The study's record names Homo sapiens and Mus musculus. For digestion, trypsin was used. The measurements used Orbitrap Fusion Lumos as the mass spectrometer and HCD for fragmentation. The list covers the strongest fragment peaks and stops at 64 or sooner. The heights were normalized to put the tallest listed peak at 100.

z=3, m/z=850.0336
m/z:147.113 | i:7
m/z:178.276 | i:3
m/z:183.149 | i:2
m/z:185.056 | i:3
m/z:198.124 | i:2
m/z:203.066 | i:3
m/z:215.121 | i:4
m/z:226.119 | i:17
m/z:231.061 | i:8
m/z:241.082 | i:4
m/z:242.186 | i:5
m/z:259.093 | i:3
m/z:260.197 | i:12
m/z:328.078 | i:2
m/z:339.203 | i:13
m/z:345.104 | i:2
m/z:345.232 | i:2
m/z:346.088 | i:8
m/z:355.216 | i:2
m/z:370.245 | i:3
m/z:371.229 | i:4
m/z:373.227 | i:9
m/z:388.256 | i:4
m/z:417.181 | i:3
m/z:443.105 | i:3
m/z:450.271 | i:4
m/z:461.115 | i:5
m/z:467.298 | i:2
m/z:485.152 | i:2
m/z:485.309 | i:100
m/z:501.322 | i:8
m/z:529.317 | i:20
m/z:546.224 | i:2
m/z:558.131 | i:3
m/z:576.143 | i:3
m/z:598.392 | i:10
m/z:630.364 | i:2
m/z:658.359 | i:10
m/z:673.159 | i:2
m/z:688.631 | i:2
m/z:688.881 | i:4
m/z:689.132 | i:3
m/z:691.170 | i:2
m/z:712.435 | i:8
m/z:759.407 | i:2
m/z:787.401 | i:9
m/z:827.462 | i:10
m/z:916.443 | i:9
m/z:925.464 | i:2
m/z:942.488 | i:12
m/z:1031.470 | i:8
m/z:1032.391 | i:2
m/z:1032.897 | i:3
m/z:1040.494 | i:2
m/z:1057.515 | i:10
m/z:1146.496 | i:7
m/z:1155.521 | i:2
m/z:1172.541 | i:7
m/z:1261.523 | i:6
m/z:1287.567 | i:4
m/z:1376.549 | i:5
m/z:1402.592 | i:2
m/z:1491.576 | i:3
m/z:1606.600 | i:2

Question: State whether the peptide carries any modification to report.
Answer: Nope.

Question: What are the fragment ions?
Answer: 147.11 y1, 198.12 int(PQ-CO), 203.07 int(DD-CO), 226.12 int(PQ), 231.06 int(DD), 241.08 int(EE-H2O), 242.19 b2, 259.09 int(EE), 260.20 y2, 339.20 int(LPQ), 345.10 int(DDN), 345.23 a3, 346.09 int(DDD), 355.22 b3-H2O, 370.25 y3-H2O, 371.23 y3-NH3, 373.23 b3, 388.26 y3, 417.18 int(MGVE), 461.12 int(DDDD), 467.30 y4-H2O, 485.31 y4, 501.32 a5, 529.32 b5, 598.39 y5, 630.36 a6, 658.36 b6, 712.44 y6, 759.41 a7, 787.40 b7, 827.46 y7, 916.44 b8, 925.46 y8-NH3, 942.49 y8, 1031.47 b9, 1032.39 b18 2+, 1032.90 b18 2+ M+1, 1040.49 y9-NH3, 1057.52 y9, 1146.50 b10, 1155.52 y10-NH3, 1172.54 y10, 1261.52 b11, 1287.57 y11, 1376.55 b12, 1402.59 y12, 1491.58 b13, 1606.60 b14

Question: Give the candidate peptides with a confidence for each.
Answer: {"KIMGVEEEDDDDDDDDNLPQLK": "99%"}

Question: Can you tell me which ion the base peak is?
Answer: You are looking at y4 at m/z 485.309, which corresponds to the last 4 residues (PQLK), charge 1+.

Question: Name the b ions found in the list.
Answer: b2, b3, b5, b6, b7, b8, b9, b10, b11, b12, b13, b14 and b18.

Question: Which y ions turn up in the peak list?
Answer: y1, y2, y3, y4, y5, y6, y7, y8, y9, y10, y11 and y12.